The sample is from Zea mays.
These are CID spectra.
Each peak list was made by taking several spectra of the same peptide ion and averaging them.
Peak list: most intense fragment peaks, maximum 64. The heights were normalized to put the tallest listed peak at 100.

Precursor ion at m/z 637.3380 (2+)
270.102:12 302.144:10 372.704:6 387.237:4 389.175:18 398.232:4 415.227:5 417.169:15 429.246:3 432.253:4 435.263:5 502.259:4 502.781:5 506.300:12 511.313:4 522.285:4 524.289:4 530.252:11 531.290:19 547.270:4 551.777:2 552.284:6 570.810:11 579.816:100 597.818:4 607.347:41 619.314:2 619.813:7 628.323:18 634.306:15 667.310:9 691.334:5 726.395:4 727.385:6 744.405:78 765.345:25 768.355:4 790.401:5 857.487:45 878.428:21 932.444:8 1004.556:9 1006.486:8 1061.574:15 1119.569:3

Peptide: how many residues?
11 residues long.

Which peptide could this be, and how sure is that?
1. DPGFIHTAFLR, 0.99

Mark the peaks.
435.26 (y3 +FLR), 506.30 (y4 +A), 607.35 (y5 +T), 744.41 (y6 +H), 372.70 (y6++), 857.49 (y7 +I), 429.25 (y7++), 1004.56 (y8 +F), 502.78 (y8++), 1061.57 (y9 +G), 531.29 (y9++), 579.82 (y10++ +P), 270.10 (b3 +DPG), 417.17 (b4 +F), 530.25 (b5 +I), 667.31 (b6 +H), 768.36 (b7 +T), 726.40 (y6-H2O), 727.39 (y6-NH3), 522.29 (y9-H2O++), 570.81 (y10-H2O++), 389.18 (a4), 502.26 (a5), 628.32 (precursor-H2O++), 302.14 (int PGF), 415.23 (int PGFI), 552.28 (int PGFIH)

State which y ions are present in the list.
y3, y4, y5, y6, y7, y8, y9 and y10.

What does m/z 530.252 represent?
The m/z 530.252 peak is b5, meaning the first 5 residues (DPGFI), charge 1+.

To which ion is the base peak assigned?
mz=579.816; ion=y10++; description=the last 10 residues (PGFIHTAFLR), charge 2+